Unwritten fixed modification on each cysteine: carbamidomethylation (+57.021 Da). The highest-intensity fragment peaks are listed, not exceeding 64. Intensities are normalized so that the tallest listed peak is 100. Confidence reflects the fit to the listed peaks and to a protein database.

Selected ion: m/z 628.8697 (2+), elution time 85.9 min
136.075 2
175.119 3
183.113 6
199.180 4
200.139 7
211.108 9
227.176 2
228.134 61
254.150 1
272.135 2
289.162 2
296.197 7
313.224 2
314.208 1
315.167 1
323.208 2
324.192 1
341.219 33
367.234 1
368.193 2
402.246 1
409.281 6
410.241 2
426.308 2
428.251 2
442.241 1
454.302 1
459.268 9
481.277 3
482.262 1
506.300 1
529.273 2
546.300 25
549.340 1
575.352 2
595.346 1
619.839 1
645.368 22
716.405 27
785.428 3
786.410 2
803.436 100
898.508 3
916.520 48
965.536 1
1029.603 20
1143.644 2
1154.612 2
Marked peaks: y1 +R = 175.12, y2 +N = 289.16, y3 +L = 402.25, y4 +G = 459.27, y5 +S = 546.30, y6 +V = 645.37, y7 +A = 716.41, y8 +S = 803.44, y9 +L = 916.52, y10 +L = 1029.60, y11 +N = 1143.64, b2 +LN = 228.13, b3 +L = 341.22, b4 +L = 454.30, y2-NH3 = 272.14, y4-NH3 = 442.24, y5-NH3 = 529.27, y8-H2O = 785.43, y8-NH3 = 786.41, y9-H2O = 898.51, y10-H2O++ = 506.30, b2-NH3 = 211.11, b3-H2O = 323.21, b3-NH3 = 324.19, b6-NH3 = 595.35, a2 = 200.14, a3 = 313.22, a4 = 426.31, internal LL-CO = 199.18, internal LL = 227.18, internal LLS-H2O = 296.20, internal LLS = 314.21, internal AVSG = 315.17, internal NLLS = 428.25
Peptide call: LNLLSAVSGLNR
Estimated confidence: 99%
Chemical formula: C54H97N17O17
Explained intensity: 93%
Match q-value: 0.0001
From protein: Plastid-lipid-associated protein 6 (KIW84_063637, A0A9D5A532)
Position in protein: 77-88
Observed mass: 1255.725 Da

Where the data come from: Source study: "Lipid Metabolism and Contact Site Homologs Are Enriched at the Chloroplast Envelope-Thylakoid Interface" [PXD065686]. The sample under study is from Lathyrus oleraceus. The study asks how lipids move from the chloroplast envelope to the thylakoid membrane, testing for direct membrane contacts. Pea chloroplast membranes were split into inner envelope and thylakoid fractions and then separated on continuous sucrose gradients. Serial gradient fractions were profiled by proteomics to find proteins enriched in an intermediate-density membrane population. Sample conditions: material: chloroplast membrane fraction; extract: sucrose gradient membrane fraction, in-gel tryptic digest. Enzymatic digestion was performed using trypsin. Spectra were acquired on Orbitrap Eclipse.